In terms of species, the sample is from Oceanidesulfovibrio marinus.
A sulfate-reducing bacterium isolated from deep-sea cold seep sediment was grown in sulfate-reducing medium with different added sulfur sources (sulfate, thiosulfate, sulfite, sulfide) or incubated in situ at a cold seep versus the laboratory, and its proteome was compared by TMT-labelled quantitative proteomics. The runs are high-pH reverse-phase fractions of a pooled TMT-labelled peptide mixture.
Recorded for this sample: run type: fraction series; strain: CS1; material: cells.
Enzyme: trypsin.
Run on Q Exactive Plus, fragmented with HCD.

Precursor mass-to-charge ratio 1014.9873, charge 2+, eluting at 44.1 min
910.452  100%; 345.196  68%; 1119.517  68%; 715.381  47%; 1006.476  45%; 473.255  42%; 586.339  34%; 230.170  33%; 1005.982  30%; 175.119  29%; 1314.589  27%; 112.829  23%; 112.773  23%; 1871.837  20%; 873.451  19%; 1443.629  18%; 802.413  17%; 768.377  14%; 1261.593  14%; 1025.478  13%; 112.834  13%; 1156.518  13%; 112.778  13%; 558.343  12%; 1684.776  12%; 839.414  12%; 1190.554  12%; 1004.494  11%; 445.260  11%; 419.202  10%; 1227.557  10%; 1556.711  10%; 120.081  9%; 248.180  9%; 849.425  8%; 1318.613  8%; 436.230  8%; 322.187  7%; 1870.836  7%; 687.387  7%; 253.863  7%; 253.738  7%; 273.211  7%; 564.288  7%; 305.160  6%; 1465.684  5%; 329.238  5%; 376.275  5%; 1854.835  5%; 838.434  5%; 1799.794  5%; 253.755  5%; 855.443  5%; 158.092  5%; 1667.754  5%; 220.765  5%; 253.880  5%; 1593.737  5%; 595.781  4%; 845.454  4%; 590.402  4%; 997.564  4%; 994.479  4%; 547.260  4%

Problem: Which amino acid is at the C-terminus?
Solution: Arginine (R).

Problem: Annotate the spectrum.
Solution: 120.081 (immonium F), 158.092 (y1-NH3), 175.119 (y1), 230.170 (whole tag), 305.160 (y2-NH3), 322.187 (y2), 345.196 (b1), 419.202 (y3-NH3), 436.230 (y3), 445.260 (a2), 473.255 (b2), 547.260 (y4-NH3), 558.343 (a3), 564.288 (y4), 586.339 (b3), 687.387 (a4), 715.381 (b4), 768.377 (y6), 802.413 (b5), 839.414 (y7), 845.454 (a6), 855.443 (b6-H2O), 873.451 (b6), 910.452 (y8), 1004.494 (b7), 1005.982 (precursor-H2O++), 1006.476 (precursor-NH3++), 1025.478 (y9), 1119.517 (b8), 1156.518 (y10), 1190.554 (b9), 1227.557 (y11), 1261.593 (b10), 1314.589 (y12), 1318.613 (b11), 1443.629 (y13), 1465.684 (b12), 1556.711 (y14), 1593.737 (b13), 1667.754 (y15-NH3), 1684.776 (y15), 1854.835 (b15)

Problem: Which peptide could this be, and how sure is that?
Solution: [TMT6plex]-DQLESAMDAAGFQNFR
Posterior probability: 99%

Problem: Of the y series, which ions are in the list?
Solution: y1, y2, y3, y4, y6, y7, y8, y9, y10, y11, y12, y13, y14 and y15.

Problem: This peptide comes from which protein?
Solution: Methyltransferase (E8L03_11155, A0ABX6NI92), residues 302 to 317.

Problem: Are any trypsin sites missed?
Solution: The peptide contains none.